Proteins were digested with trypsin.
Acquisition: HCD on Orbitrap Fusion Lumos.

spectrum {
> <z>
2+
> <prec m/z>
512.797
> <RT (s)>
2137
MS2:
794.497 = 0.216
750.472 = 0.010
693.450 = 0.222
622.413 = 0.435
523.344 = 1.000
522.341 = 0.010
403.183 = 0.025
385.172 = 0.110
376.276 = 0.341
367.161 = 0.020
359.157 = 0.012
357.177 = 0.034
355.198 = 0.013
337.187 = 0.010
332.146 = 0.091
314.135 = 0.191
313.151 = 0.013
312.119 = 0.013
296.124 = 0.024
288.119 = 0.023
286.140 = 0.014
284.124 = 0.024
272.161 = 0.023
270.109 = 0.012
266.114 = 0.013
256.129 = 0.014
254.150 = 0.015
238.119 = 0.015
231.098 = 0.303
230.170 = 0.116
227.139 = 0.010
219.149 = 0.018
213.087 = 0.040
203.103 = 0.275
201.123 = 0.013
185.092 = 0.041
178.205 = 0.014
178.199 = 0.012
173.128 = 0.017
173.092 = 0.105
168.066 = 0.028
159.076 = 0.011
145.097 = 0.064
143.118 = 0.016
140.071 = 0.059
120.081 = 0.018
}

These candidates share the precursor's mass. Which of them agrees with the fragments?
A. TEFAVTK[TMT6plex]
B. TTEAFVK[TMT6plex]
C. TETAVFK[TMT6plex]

Choice C (TETAVFK[TMT6plex]).

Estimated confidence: very strong, 98%
Peak annotations:
120.081 → immonium F
145.097 → internal TA-CO
173.092 → internal TA
203.103 → a2
213.087 → b2-H2O
230.170 → tag ion
231.098 → b2
254.150 → internal TAV-H2O
272.161 → internal TAV
314.135 → b3-H2O
332.146 → b3
376.276 → y1
385.172 → b4-H2O
403.183 → b4
523.344 → y2
622.413 → y3
693.450 → y4
794.497 → y5